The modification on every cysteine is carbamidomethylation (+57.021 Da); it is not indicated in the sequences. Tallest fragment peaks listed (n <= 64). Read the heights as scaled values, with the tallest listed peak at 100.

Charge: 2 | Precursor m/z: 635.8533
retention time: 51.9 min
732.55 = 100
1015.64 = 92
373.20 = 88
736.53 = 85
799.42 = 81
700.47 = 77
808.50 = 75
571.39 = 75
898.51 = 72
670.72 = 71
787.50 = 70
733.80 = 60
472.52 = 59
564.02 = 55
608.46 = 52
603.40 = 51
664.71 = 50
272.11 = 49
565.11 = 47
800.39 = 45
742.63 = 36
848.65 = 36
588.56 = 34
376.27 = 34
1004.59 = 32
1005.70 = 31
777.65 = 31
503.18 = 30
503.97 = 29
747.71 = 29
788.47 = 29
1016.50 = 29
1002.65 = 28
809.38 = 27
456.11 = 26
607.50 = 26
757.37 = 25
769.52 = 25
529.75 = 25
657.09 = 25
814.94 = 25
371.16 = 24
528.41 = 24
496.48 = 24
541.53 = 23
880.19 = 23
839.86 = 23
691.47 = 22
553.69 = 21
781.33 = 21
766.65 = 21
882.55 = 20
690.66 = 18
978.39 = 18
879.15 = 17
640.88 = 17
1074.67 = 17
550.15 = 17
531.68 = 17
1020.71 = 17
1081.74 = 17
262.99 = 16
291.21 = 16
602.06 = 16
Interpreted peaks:
mz,ion
272.11,y2
373.20,y3
571.39,y5
700.47,y6
787.50,y7
1015.64,y9
371.16,b3
799.42,b7
898.51,b8
769.52,y7-H2O
882.55,y8-H2O
788.47,y7 M+1
800.39,b7 M+1
1016.50,y9 M+1
Proposed peptide: [Formyl]-VKDISEVVTPR
Posterior probability: 0.90
Chemical formula: C55H95N15O19
Theoretical neutral mass: 1269.6929 Da
Precursor mass error: -0.6 ppm
Intensity explained: 32%
Bond coverage: 8 of 10
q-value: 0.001
From protein: Complement factor B (CFB, P00751)
Organism: Homo sapiens
Order taken from the database: V1-K2, P10-R11

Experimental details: The origin of the sample is Homo sapiens. The enzyme used for digestion was trypsin. The fragmentation method was CID, and the measurements were made on LTQ Orbitrap Elite. Fragments were measured at unit resolution, so match them within 0.5 m/z.